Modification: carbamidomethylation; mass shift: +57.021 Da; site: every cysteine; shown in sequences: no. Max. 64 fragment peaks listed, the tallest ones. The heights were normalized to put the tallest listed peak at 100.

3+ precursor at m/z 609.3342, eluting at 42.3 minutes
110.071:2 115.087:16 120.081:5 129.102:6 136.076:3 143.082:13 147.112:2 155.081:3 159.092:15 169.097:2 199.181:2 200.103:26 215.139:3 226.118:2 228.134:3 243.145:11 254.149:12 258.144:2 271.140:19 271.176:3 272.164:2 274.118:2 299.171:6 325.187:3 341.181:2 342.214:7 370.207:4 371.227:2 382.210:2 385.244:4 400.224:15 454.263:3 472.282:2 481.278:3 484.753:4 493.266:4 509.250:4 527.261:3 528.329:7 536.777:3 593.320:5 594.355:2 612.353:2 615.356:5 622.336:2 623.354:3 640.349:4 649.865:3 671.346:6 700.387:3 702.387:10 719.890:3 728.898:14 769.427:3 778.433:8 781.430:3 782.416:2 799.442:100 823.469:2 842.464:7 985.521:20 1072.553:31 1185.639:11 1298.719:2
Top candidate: AAGAVGTLLSWPSSPRAGK - 99%
Chemical formula: C81H132N24O24; Observed mass: 1824.981 Da; Residues whose order the peaks leave open: P15-G18
Fragment matches: 147.112 is y(1)+ | 528.329 is y(5)+ | 615.356 is y(6)+ | 702.387 is y(7)+ | 799.442 is y(8)+ | 400.224 is y(8)++ | 985.521 is y(9)+ | 493.266 is y(9)++ | 1072.553 is y(10)+ | 536.777 is y(10)++ | 1185.639 is y(11)+ | 593.320 is y(11)++ | 1298.719 is y(12)+ | 649.865 is y(12)++ | 700.387 is y(13)++ | 728.898 is y(14)++ | 778.433 is y(15)++ | 842.464 is y(17)++ | 143.082 is b(2)+ | 200.103 is b(3)+ | 271.140 is b(4)+ | 370.207 is b(5)+ | 129.102 is y(1)-H2O+ | 258.144 is y(3)-NH3+ | 781.430 is y(8)-H2O+ | 782.416 is y(8)-NH3+ | 484.753 is y(9)-NH3++ | 719.890 is y(14)-H2O++ | 769.427 is y(15)-H2O++ | 623.354 is b(8)-H2O+ | 823.469 is b(10)-H2O+ | 115.087 is a(2)+ | 243.145 is a(4)+ | 342.214 is a(5)+ | 215.139 is internal TL | 228.134 is internal GAV | 274.118 is internal SW | 299.171 is internal AGAV | 371.227 is internal VGTL | 385.244 is internal GTLL | 159.092 is Imm-W

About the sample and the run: Conditions of this sample: run type: standard. The fragmentation method was HCD. Material: synthetic peptides.